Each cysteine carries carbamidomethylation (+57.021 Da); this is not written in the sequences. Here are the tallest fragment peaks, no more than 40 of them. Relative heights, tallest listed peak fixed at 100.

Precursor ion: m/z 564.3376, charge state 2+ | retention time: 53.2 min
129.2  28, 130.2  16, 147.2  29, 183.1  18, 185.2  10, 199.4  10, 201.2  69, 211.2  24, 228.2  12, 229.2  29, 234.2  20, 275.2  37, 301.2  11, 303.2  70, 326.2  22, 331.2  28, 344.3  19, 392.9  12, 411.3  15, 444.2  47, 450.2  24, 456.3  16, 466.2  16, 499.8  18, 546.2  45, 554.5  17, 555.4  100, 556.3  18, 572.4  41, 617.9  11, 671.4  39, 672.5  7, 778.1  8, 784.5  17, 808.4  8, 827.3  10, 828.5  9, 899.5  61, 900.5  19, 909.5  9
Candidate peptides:
1) EVDLVKPLSK (confidence 0.99)
Modified residues: none
Theoretical neutral mass: 1126.6598 Da
Explained intensity: 59%
Bond coverage: 8 of 9
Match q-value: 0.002
Source protein: Programmed cell death 6-interacting protein (pdcd6ip, A0A8M2B6D5)
Protein's organism: Danio rerio
Residues the ladder does not order: P7-L8
Peak labels:
129.2  28 [y1-18], 130.2  16 [?], 147.2  29 [y1], 183.1  18 [?], 185.2  10 [?], 199.4  10 [?], 201.2  69 [a2], 211.2  24 [b2-18], 228.2  12 [?], 229.2  29 [b2], 234.2  20 [y2], 275.2  37 [?], 301.2  11 [?], 303.2  70 [?], 326.2  22 [b3-18], 331.2  28 [?], 344.3  19 [b3], 392.9  12 [y7^2], 411.3  15 [?], 444.2  47 [y4], 450.2  24 [?], 456.3  16 [?], 466.2  16 [?], 499.8  18 [y9^2], 546.2  45 [?], 554.5  17 [?], 555.4  100 [parent-18^2], 556.3  18 [?], 572.4  41 [y5], 617.9  11 [?], 671.4  39 [y6], 672.5  7 [y6 iso1], 778.1  8 [?], 784.5  17 [y7], 808.4  8 [?], 827.3  10 [?], 828.5  9 [?], 899.5  61 [y8], 900.5  19 [y8 iso1], 909.5  9 [?]

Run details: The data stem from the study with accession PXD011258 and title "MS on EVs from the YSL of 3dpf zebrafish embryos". Source species: Danio rerio. Experimental condition: material: extracellular vesicles. The proteins underwent trypsin digestion. Run on LTQ Orbitrap, fragmented with HCD. Expect fragment mass errors of up to 0.5 m/z.